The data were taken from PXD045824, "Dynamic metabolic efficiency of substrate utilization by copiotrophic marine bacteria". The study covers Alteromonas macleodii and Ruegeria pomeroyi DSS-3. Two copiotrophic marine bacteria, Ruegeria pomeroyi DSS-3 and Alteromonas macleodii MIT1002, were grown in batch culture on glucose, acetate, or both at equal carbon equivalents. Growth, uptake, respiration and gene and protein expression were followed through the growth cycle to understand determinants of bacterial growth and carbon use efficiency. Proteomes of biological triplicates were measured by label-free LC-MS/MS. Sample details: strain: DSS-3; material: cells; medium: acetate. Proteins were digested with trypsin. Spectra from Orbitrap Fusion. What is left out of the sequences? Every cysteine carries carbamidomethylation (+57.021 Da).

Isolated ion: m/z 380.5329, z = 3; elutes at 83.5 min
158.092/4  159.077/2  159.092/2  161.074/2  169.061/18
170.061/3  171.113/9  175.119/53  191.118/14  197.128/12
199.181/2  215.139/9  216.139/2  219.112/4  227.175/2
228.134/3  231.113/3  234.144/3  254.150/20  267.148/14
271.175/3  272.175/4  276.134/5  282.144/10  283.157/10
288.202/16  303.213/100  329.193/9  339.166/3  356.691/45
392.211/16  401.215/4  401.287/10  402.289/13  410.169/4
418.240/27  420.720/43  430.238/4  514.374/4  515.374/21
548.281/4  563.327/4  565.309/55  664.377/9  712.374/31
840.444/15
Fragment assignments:
y1 175.119
y2 303.213
y3 418.240
y4 565.309
y4++ 283.157
y5 712.374
y5++ 356.691
y6++ 392.211
y7++ 420.720
y1-NH3 158.092
y3-NH3 401.215
y4-NH3 548.281
b2-H2O 169.061
b3-H2O 282.144
b4-H2O 339.166
a2 159.077
internal-GI 171.113
internal-AF-CO 191.118
internal-AF 219.112
internal-GIG 228.134
internal-GAF 276.134
internal-FFD 410.169
Proposed peptide: EGIGAFFDKR - 0.99
Elemental formula: C52H78N14O15
Theoretical neutral mass: 1138.5771 Da
Precursor error: -0.2 ppm
Intensity explained: 71%
Organism: Ruegeria pomeroyi
Observed mass: 1138.577 Da
Residues whose order the peaks leave open: E1-I3